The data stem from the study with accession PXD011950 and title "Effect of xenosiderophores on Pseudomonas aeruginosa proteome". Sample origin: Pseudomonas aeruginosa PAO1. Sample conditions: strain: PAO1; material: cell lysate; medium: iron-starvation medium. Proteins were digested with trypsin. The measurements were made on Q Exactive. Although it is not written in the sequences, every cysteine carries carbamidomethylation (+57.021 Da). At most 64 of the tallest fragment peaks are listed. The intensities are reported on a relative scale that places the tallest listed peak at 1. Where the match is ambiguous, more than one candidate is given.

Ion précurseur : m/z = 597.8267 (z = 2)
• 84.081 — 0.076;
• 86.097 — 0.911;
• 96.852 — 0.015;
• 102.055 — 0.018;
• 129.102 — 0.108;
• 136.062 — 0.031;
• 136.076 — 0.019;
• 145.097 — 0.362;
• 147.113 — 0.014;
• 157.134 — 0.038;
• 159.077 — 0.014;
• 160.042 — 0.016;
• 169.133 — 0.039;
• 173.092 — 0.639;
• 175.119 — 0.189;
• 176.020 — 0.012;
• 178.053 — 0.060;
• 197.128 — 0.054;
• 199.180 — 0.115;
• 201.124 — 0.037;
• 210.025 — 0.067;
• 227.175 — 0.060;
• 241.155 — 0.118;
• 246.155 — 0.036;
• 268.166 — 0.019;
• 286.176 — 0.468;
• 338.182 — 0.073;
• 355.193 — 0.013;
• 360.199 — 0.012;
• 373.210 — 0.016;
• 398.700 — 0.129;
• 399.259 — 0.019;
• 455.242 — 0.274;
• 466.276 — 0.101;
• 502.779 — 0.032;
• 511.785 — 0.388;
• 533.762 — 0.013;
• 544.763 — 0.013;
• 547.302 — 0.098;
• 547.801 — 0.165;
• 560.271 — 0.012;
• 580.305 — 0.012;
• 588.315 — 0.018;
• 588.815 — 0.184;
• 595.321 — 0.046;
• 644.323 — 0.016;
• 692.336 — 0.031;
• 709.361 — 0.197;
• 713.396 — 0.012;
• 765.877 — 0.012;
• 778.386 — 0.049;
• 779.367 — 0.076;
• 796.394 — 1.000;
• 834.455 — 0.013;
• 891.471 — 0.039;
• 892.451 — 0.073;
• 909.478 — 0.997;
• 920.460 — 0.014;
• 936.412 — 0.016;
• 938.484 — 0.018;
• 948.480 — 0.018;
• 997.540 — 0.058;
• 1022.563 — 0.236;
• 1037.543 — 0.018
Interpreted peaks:
| m/z | ion |
|---|---|
| 175.12 | y1 |
| 338.18 | y2 |
| 466.28 | y3 |
| 595.32 | y4 |
| 709.36 | y5 |
| 796.39 | y6 |
| 398.70 | y6++ |
| 909.48 | y7 |
| 455.24 | y7++ |
| 1022.56 | y8 |
| 511.79 | y8++ |
| 547.30 | y9++ |
| 173.09 | b2 |
| 286.18 | b3 |
| 399.26 | b4 |
| 692.34 | y5-NH3 |
| 778.39 | y6-H2O |
| 779.37 | y6-NH3 |
| 891.47 | y7-H2O |
| 892.45 | y7-NH3 |
| 502.78 | y8-H2O++ |
| 268.17 | b3-H2O |
| 145.10 | a2 |
| 588.82 | parent-H2O++ |
| 199.18 | int IL-CO |
| 201.12 | int LS |
| 227.18 | int IL |
| 84.08 | Imm-K-NH3 |
| 86.10 | Imm-L/I |
| 102.06 | Imm-E |
| 136.08 | Imm-Y |
First choice: TAILSNEKYR
Reliability: 0.99
Mods: none | Theoretical neutral mass: 1193.6404 Da | Precursor mass error: -1.3 ppm | Matched intensity: 86% | Source protein: Beta sliding clamp (dnaN, Q9I7C4) | Location: 271-280 | Species: Pseudomonas aeruginosa | Neutral mass: 1193.639 Da | Residues whose order the peaks leave open: none